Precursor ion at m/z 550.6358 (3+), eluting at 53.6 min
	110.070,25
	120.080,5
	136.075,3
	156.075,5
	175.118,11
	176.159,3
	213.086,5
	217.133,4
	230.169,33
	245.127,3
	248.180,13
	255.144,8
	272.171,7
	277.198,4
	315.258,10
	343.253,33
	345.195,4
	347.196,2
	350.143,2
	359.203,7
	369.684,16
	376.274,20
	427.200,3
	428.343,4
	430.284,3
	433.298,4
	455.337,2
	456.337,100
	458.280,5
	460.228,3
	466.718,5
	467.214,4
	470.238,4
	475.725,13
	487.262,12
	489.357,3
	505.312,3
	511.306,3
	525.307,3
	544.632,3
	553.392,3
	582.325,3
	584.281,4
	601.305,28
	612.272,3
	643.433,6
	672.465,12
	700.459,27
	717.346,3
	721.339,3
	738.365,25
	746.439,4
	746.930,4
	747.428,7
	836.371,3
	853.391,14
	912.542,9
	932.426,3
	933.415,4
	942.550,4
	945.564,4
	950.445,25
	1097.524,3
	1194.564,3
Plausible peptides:
- [+229.1629]-IIPFPDHNQSPR, 0.99
Elemental formula: C72[13C]4H117N20[15N]O20
Monoisotopic mass: 1648.8888 Da
Intensity explained: 81%
Cleavages seen: 11 of 11
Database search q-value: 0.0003
Measured neutral mass: 1648.886 Da
Peptide ends: one end was not made by the enzyme
Stretches of unproven order: none
Assigned peaks: b2 456.337 | intact tag 230.169 | b1 343.253 | y5 601.305 | b4 700.459 | y6 738.365 | y8 950.445 | Imm-H 110.070 | y6²⁺ 369.684 | y7 853.391 | y8²⁺ 475.725 | a4 672.465 | y4 487.262 | y1 175.118 | a1 315.258 | b6 912.542 | y2-NH3 255.144 | y3 359.203 | y2 272.171 | Imm-F 120.080 | int. PD 213.086 | y8-H2O²⁺ 466.718 | y8-NH3²⁺ 467.214 | y5-NH3 584.281 | a2 428.343 | y8-NH3 933.415 | int. PF-CO 217.133 | y4-NH3 470.238 | b7²⁺ 525.307 | b3 553.392 | y7²⁺ 427.200 | b8²⁺ 582.325 | y10 1194.564 | y9 1097.524 | precursor-H2O³⁺ 544.632 | y7-NH3 836.371 | int. PF 245.127 | y6-NH3 721.339 | y8-H2O 932.426

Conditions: Species in the dataset: Homo sapiens and Mus musculus. Recorded for this sample: method: TMT isobaric labelling, high pH reversed-phase fractionation, nanoLC-MS/MS DDA; fraction: fraction 3. Proteins were subjected to digestion with trypsin. Fragmentation method: HCD.